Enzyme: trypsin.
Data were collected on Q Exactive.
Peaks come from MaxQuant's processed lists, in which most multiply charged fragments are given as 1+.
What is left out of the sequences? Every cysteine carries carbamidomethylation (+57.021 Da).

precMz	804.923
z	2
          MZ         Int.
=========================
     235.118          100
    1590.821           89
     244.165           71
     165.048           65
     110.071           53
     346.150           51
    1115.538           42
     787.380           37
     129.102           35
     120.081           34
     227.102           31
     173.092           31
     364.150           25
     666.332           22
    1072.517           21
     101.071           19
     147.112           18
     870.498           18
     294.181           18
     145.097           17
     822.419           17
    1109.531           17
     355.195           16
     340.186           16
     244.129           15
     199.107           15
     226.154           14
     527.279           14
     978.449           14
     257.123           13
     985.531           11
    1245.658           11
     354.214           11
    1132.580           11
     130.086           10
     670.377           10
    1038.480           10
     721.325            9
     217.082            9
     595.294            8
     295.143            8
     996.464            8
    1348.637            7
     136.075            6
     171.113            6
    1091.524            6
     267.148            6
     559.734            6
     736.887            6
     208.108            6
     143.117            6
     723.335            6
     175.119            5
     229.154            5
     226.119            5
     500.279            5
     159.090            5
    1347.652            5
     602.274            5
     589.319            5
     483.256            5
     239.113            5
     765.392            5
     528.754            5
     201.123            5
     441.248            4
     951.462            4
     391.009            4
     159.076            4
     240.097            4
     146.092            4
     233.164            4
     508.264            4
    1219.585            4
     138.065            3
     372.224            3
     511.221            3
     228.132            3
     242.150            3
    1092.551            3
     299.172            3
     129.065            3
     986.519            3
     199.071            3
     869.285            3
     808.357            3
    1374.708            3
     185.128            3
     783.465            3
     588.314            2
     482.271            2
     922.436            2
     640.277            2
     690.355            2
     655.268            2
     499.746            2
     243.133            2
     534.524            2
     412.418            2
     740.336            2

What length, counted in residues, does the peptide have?
14 residues in total.

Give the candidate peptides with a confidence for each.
{"HPELFDSLGIQQPK": 0.99}

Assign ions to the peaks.
mz,ion
101.07,imm. Q
110.07,imm. H
120.08,imm. F
129.10,y1-H2O
130.09,y1-NH3
147.11,y1
226.15,y2-H2O
235.12,b2
244.17,y2
340.19,internal PEL
346.15,b3-H2O
354.21,y3-H2O
355.20,y3-NH3
372.22,y3
482.27,y4-H2O
483.26,y4-NH3
500.28,y4
602.27,internal PELFD
670.38,y6
721.33,b6-H2O
783.47,y7
808.36,b7-H2O
870.50,y8
978.45,b9-H2O
985.53,y9
996.46,b9
1091.52,b10-H2O
1132.58,y10
1219.59,b11-H2O
1245.66,y11
1347.65,b12-H2O
1348.64,b12-NH3
1374.71,y12